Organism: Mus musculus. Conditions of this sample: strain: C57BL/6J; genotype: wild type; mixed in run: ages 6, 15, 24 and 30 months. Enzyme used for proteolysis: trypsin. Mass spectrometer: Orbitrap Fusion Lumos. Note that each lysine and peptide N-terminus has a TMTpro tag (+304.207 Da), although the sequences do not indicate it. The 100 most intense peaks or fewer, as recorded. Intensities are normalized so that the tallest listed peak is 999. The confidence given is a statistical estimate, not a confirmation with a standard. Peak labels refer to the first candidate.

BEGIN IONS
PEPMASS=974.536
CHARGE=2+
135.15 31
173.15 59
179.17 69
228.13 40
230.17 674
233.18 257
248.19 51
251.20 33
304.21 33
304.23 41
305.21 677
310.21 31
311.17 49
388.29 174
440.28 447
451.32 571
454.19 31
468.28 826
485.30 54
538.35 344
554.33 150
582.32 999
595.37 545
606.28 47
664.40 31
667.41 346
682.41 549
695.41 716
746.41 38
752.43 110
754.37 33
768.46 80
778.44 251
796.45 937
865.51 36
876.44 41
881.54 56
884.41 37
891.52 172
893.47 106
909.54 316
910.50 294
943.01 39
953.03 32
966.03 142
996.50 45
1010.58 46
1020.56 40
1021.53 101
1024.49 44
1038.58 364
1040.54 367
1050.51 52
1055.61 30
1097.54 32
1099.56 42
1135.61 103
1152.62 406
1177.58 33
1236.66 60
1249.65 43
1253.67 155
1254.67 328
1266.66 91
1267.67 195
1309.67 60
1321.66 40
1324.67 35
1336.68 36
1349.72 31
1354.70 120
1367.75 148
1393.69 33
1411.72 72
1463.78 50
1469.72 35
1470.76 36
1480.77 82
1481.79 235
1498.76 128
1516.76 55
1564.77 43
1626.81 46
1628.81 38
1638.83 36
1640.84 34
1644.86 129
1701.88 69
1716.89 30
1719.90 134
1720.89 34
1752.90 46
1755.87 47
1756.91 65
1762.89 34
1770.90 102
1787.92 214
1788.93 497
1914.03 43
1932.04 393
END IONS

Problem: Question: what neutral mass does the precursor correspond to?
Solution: 1947.057 Da, obtained as 2 × (m/z − 1.00728).

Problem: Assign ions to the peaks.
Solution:
| m/z | ion |
|---|---|
| 135.15 | tag reporter |
| 228.13 | internal NL |
| 305.21 | tag ion |
| 440.28 | a1 |
| 451.32 | y1 |
| 468.28 | b1 |
| 538.35 | y2 |
| 554.33 | a2 |
| 582.32 | b2 |
| 595.37 | y3 |
| 664.40 | y4-H2O |
| 667.41 | a3 |
| 682.41 | y4 |
| 695.41 | b3 |
| 768.46 | a4 |
| 778.44 | b4-H2O |
| 796.45 | b4 |
| 881.54 | a5 |
| 891.52 | b5-H2O |
| 893.47 | y6-NH3 |
| 909.54 | b5 |
| 910.50 | y6 |
| 1010.58 | a6 |
| 1020.56 | b6-H2O |
| 1021.53 | y7-H2O |
| 1038.58 | b6 |
| 1135.61 | b7-NH3 |
| 1152.62 | b7 |
| 1253.67 | y9 |
| 1266.66 | b8 |
| 1336.68 | b9-NH3 |
| 1349.72 | y10-NH3 |
| 1393.69 | b10-NH3 |
| 1463.78 | y11-NH3 |

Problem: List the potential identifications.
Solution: YNLTLENNSGSK, 99%

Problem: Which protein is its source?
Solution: Titin (Ttn, A2ASS6), residues 26965 to 26976.